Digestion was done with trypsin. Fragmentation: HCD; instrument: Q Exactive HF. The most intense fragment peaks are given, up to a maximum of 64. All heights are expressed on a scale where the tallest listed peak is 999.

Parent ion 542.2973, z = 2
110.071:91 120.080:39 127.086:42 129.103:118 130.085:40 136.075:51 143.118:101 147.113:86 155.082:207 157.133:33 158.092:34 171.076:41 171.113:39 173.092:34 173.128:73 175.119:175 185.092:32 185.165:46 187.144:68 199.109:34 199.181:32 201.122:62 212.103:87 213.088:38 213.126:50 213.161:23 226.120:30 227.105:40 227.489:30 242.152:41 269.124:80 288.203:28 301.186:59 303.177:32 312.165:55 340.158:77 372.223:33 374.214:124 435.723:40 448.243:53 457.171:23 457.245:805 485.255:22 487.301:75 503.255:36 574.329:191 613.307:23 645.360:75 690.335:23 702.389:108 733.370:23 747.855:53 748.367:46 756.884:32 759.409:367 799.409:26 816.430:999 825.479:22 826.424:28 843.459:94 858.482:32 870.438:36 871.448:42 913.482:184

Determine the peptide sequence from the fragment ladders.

In neutral form, the 2+ precursor at m/z 542.2973 has a mass of 1082.580 Da.

For the y series, read from the C-terminus and start from water plus a proton (19.018):
y1 175.119: +156.101 = R
y 374.214: +199.095 = possibly A + Q (order not shown)
y 487.301: +113.087 = L/I
y 574.329: +87.028 = S
y 645.360: +71.031 = A
y 702.389: +57.029 = G
y 759.409: +57.020 = G
y 816.430: +57.021 = G
y 913.482: +97.052 = P
MH+ minus the last y ion: 170.11 = possibly A + V, or G + L/I (order not shown)

What the steps support is <gap 170.11>PGGGASL<gap 199.095>R; they leave the rest open. Each L may be isoleucine.

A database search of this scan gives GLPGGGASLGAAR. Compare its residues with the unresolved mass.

170.11 = GL (calculated 170.106)
199.095 = GAA (calculated 199.096)
Calculated mass 1082.583 Da; observed 1082.580 Da.

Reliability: confident, 99%
Peak assignments: 127.086 = PG-CO internal | 143.118 = a2+ | 155.082 = PG internal | 158.092 = y1-NH3+ | 171.113 = b2+ | 173.128 = SL-CO internal | 175.119 = y1+ | 201.122 = SL internal | 212.103 = PGG internal | 269.124 = PGGG internal | 340.158 = PGGGA internal | 374.214 = y4+ | 448.243 = y11-H2O++ | 457.245 = y11++ | 487.301 = y5+ | 574.329 = y6+ | 645.360 = y7+ | 702.389 = y8+ | 759.409 = y9+ | 799.409 = y10-NH3+ | 816.430 = y10+ | 913.482 = y11+